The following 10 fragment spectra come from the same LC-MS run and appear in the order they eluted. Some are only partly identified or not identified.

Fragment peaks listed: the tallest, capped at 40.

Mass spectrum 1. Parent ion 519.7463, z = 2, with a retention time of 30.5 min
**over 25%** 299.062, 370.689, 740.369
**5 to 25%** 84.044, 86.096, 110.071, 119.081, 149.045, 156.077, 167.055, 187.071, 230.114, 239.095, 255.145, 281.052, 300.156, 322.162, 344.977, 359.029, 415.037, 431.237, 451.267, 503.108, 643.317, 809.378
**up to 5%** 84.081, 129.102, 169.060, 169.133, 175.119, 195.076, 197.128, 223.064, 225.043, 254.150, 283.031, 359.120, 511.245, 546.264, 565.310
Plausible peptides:
* TQDENPVVH [0.85]
Assignments: imm(E-18) (84.044) | imm(H) (110.071) | y1 (156.077) | b2 (230.114) | y2 (255.145) | y4 (451.267) | y5 (565.310) | y7 (809.378)

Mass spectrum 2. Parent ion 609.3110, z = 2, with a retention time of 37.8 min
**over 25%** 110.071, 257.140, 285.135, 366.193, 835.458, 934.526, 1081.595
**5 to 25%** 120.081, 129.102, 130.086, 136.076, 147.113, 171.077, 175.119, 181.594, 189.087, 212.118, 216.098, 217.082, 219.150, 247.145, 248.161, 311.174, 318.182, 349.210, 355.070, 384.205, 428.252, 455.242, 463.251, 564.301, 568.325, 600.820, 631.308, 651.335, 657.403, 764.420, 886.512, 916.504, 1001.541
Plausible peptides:
* SEDTQQQIIR [0.65]
Assignments: y1 (175.119) | a2 (189.087) | b2 (217.082) | y5 (657.403) | y7 (886.512) | y8 (1001.541)

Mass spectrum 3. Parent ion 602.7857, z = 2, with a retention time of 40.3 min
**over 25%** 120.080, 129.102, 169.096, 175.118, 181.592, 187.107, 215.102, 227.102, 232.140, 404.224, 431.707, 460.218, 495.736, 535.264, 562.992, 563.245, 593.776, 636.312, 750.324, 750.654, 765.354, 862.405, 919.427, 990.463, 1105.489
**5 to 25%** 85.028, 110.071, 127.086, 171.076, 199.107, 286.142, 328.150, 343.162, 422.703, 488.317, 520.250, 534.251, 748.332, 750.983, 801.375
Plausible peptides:
* VDAGPETMTQR [0.99]
Assignments: y1 (175.118) | a2 (187.107) | internal PE-28 (199.107) | b2 (215.102) | internal PE (227.102) | b3 (286.142) | internal PET (328.150) | b4 (343.162) | y3 (404.224) | y7-18(2+) (422.703) | y7(2+) (431.707) | y8(2+) (460.218) | y9(2+) (495.736) | y4 (535.264) | p-18(2+) (593.776) | y5 (636.312) | y6-17 (748.332) | y6 (765.354) | y7 (862.405) | y8 (919.427) | y9 (990.463) | y10 (1105.489)

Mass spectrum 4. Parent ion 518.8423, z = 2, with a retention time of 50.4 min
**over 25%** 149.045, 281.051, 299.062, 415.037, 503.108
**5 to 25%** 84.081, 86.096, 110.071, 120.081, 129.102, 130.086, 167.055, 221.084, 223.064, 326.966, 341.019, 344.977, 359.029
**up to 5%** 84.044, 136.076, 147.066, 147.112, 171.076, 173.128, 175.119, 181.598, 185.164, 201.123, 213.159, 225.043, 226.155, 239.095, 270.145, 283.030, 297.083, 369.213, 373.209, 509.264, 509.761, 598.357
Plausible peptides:
* VLILPKPEK [0.45]
Assignments: imm(E-18) (84.044) | imm(K-17) (84.081) | imm(L/I) (86.096) | y1-18 (129.102) | y1-17 (130.086) | y1 (147.112) | a2 (185.164) | b2 (213.159) | y3 (373.209) | y5 (598.357)

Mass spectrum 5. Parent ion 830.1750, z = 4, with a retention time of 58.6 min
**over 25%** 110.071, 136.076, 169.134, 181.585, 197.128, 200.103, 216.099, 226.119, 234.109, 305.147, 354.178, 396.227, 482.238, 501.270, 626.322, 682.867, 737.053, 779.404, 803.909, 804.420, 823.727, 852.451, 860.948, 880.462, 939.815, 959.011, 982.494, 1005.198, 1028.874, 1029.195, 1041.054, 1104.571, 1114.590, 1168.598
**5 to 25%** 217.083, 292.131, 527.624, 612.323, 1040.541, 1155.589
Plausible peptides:
* RPLEQQQPHHIPTSAPVYQQPQQQPVAQS [0.90]
Assignments: imm(H) (110.071) | imm(Y) (136.076) | internal PV-28 (169.134) | internal PV (197.128) | internal AQ (200.103) | y2-18 (216.099) | y2-17 (217.083) | internal QP (226.119) | y2 (234.109) | internal YQ (292.131) | y3 (305.147) | internal QQP (354.178) | internal QPVA (396.227) | internal QQQP (482.238) | y5 (501.270) | b10(2+) (626.322) | b11(2+) (682.867) | b20(3+) (779.404) | b15-17(2+) (852.451) | b15(2+) (860.948) | b7 (880.462) | b24(3+) (939.815) | b17(2+) (959.011) | y9 (982.494) | b26(3+) (1005.198) | b27(3+) (1028.874) | b18(2+) (1040.541) | b19(2+) (1104.571) | b9 (1114.590) | b20(2+) (1168.598)

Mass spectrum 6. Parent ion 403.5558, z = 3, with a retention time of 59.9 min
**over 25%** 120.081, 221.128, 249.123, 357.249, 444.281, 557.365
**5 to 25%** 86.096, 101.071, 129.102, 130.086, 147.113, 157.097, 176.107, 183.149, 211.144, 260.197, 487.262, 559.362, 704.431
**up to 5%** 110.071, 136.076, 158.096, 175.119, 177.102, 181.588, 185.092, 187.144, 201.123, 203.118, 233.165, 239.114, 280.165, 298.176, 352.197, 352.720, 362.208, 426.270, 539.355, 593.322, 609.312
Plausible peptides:
* THLAWINTPR [0.60]
Assignments: imm(L/I) (86.096) | imm(H) (110.071) | y1 (175.119) | b4-18(2+) (203.118) | b2 (239.114) | b3 (352.197) | y4 (487.262) | b5 (609.312)

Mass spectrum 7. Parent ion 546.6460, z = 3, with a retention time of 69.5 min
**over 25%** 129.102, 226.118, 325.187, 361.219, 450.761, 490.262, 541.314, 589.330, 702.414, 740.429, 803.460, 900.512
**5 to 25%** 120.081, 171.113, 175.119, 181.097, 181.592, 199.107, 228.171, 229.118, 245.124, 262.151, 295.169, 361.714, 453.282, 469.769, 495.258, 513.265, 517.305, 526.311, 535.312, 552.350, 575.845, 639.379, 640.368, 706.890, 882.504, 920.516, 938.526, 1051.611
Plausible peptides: no confident match

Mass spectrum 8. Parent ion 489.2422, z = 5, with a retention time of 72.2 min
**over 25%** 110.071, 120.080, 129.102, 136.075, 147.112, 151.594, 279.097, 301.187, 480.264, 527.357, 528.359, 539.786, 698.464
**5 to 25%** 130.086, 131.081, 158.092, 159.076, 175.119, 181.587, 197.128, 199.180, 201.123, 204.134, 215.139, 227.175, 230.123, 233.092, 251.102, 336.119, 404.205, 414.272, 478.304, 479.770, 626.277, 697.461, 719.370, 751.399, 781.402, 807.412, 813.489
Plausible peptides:
* NAVAHVDDM[+15.9949]PNALSALSDLHAHK [0.40]
* NAVAHVDDMP[+15.9949]NALSALSDLHAHK [0.15]
Localization is not certain.
Assignments (first sequence): imm(H) (110.071) | y1-18 (129.102) | y1-17 (130.086) | y1 (147.112) | a2 (158.092) | y7(2+) (404.205) | y10(2+) (539.786) | b12(2+) (626.277) | y7 (807.412)

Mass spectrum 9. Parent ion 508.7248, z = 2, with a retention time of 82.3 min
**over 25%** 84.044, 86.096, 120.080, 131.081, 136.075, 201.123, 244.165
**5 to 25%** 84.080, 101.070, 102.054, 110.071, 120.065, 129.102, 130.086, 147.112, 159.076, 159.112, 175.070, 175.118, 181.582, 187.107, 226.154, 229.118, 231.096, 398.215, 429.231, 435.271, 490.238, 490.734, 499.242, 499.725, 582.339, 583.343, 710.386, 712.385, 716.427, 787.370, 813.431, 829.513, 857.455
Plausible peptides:
* M[+15.9949]TQIMFET [0.20]
* MTQIM[+15.9949]FET [0.10]
Localization is not certain.
Assignments (first sequence): imm(E-18) (84.044) | imm(L/I) (86.096) | imm(Q) (101.070) | y1-18 (102.054) | y1 (120.065) | imm(F) (120.080) | y2-18 (231.096) | b4 (490.238) | p-18(2+) (499.725)

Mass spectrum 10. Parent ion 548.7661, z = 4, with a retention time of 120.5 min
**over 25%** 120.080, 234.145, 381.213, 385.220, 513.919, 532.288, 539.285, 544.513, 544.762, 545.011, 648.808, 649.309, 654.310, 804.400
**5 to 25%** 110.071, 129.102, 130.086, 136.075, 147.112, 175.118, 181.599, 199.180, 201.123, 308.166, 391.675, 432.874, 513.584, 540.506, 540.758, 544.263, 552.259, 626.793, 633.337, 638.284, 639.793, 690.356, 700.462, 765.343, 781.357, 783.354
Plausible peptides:
* RLDFTGNLIEDIEDGTFSK with a sodium ion in place of a proton (+21.982 Da) (unlocalised) [0.90]
Assignments: imm(F) (120.080) | y1-18 (129.102) | y1-17 (130.086) | y1 (147.112) | y2 (234.145) | b5-18(2+) (308.166) | y3 (381.213) | b3 (385.220) | b4 (532.288) | y5 (539.285) | p-18(4+) (544.263) | p-17(4+) (544.513) | p-17(4+) isotope (544.762) | p-17(4+) 2nd isotope (545.011) | b5 (633.337) | y11(2+) (638.284) | b11(2+) (648.808) | b11(2+) isotope (649.309) | y6 (654.310) | b6 (690.356) | y7-18 (765.343) | y7 (783.354) | b7 (804.400)

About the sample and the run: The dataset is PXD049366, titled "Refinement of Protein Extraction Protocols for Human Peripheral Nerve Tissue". In terms of species, the sample is from Homo sapiens. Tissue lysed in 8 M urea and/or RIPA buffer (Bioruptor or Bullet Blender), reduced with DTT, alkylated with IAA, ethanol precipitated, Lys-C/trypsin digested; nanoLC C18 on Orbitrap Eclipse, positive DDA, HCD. The sample: material: sural nerve tissue, fresh frozen; extract: RIPA buffer then 8 M urea, Bullet Blender; dose: 10000 µg tissue. The proteins underwent trypsin digestion. Data were collected with HCD fragmentation on Orbitrap Eclipse.